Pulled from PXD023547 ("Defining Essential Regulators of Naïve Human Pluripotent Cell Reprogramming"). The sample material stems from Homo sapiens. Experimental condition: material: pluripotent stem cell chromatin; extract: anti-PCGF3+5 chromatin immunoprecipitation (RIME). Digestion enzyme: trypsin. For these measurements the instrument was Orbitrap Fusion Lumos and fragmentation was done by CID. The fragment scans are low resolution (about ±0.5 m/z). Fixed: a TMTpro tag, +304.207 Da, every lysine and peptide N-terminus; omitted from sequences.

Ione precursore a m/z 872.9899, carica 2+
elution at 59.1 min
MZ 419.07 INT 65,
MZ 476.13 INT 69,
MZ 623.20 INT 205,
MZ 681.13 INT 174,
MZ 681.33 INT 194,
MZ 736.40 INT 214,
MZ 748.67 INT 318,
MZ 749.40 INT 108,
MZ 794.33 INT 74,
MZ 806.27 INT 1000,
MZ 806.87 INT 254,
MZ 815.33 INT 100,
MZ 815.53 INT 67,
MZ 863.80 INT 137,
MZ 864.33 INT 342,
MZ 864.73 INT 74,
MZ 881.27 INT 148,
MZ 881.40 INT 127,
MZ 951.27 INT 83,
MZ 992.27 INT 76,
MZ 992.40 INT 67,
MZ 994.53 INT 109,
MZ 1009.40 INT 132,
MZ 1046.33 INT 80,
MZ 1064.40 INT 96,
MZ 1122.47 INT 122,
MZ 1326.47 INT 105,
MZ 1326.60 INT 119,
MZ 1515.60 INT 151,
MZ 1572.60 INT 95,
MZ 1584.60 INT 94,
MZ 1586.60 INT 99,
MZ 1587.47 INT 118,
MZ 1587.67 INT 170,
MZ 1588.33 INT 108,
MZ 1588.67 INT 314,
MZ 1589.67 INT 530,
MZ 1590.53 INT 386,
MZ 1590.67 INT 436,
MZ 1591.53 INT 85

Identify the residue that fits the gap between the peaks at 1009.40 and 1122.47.
The gap comes to 113.07. The residue that fits is leucine or isoleucine (L/I), residue mass 113.08.

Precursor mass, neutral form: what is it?
A neutral mass of 1743.965 Da follows from (m/z − 1.00728) × 2.

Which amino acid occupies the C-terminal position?
Aspartate, symbol D.

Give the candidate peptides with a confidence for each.
NGFIQSLKDD
Estimated confidence: 0.99

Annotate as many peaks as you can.
y3: 681.33
y4: 794.33
y5: 881.27
y6: 1009.40
y7: 1122.47
y9: 1326.60
b1: 419.07
b2: 476.13
b3: 623.20
b4: 736.40
b6: 951.27
b7: 1064.40
b8++: 748.67
b9++: 806.27
y6-NH3: 992.27
prec-H2O++: 863.80

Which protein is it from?
Immunoglobulin G-binding protein A (spa, P38507, Staphylococcus aureus), residues 62 to 71.

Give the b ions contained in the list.
b1, b2, b3, b4, b6, b7, b8 and b9.